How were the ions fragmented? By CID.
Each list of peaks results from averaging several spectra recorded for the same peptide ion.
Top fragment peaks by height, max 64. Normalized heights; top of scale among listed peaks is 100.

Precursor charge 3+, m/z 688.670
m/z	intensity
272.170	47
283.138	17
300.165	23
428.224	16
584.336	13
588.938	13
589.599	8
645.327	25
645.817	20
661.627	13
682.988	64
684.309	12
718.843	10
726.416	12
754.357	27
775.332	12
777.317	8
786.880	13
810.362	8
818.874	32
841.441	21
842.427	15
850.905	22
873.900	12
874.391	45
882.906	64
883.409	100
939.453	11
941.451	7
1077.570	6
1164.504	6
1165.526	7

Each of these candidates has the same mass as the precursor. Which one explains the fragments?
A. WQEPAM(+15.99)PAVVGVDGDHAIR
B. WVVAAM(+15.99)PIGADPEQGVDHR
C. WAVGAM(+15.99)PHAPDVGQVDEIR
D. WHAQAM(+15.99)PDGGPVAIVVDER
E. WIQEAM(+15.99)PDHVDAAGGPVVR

Candidate E: WIQEAM(+15.99)PDHVDAAGGPVVR. A count of matched b and y ions gives 1 for A, 1 for B, 1 for C, 2 for D and 13 for E.

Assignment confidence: 99%
Explained peaks:
a2 272.17
AGGP internal 283.14
b2 300.17
b3 428.22
y6 584.34
y17^3 588.94
y13^2 645.33
precursor-17^3 682.99
y14^2 718.84
y8 726.42
y15^2 754.36
b6 775.33
y16-64^2 786.88
y16-17^2 810.36
y16^2 818.87
y9 841.44
y17-64^2 850.91
y17-18^2 873.90
y17-17^2 874.39
y17^2 882.91
y17^2 M+1 883.41
y18^2 939.45
y11 1077.57